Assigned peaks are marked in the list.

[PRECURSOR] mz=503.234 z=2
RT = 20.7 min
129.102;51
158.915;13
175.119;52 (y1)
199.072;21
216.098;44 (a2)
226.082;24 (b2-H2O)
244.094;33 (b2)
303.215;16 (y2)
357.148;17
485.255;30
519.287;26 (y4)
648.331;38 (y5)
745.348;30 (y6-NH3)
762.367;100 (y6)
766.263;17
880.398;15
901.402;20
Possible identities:
* NENESEKR: 0.99
Modified residues: none
Calculated monoisotopic mass: 1004.4523 Da
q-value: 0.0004

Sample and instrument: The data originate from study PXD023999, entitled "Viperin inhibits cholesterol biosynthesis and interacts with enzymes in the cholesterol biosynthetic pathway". Sample: Homo sapiens. The study asks how the antiviral protein viperin affects cholesterol biosynthesis and which proteins it binds. FLAG-tagged viperin or empty vector was expressed in HEK293T cells, and anti-FLAG immunoprecipitates were analysed by label-free proteomics in triplicate to define the viperin interactome. Sample details: strain: HEK293T; material: cells; genotype: 3x-FLAG-viperin overexpression; treatment: anti-FLAG pull-down; extract: anti-FLAG immunoprecipitation. Protein digestion was performed with trypsin. The spectra come from Orbitrap Fusion, and fragmentation was by HCD.